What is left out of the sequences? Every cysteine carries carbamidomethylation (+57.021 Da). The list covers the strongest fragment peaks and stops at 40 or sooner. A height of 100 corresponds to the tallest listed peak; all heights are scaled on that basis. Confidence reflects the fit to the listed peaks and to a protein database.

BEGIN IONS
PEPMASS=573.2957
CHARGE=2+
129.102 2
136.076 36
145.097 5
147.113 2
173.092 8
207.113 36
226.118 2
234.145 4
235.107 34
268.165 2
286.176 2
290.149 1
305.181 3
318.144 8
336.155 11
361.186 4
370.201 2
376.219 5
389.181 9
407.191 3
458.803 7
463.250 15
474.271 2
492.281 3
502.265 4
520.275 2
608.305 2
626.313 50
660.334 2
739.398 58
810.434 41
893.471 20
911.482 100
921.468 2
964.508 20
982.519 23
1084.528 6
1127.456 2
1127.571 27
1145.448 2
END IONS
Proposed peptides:
1. YATALYSAASK, secure, 99%
Mods: none; Calculated monoisotopic mass: 1144.5764 Da; Share of listed intensity explained: 90%; Bond coverage: 10 of 10; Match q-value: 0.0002; Organism: Homo sapiens; Measured neutral mass: 1144.577 Da; Order taken from the database: none
Peak labels:
m/z 911.482: y9
m/z 739.398: y7
m/z 626.313: y6
m/z 810.434: y8
m/z 136.076: imm Y
m/z 207.113: a2
m/z 235.107: b2
m/z 982.519: y10
m/z 893.471: y9-H2O
m/z 964.508: y10-H2O
m/z 463.250: y5
m/z 336.155: b3
m/z 389.181: b4-H2O
m/z 318.144: b3-H2O
m/z 173.092: AT internal
m/z 376.219: y4
m/z 145.097: AT-CO internal
m/z 234.145: y2
m/z 502.265: b5-H2O
m/z 305.181: y3
m/z 407.191: b4
m/z 492.281: a5
m/z 268.165: TAL-H2O internal
m/z 286.176: TAL internal
m/z 520.275: b5
m/z 147.113: y1
m/z 129.102: y1-H2O
m/z 370.201: y7^2
m/z 608.305: y6-H2O

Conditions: Sample: Homo sapiens. Sample details: strain: Jurkat T cells with Raji B cells; material: cell lysate; extract: Strep-Tactin affinity purification of PD-1 complexes. Proteins were digested with trypsin. Acquisition was done on Orbitrap Fusion Lumos. Fragment m/z values are singly charged equivalents where a charge could be assigned, and as recorded otherwise.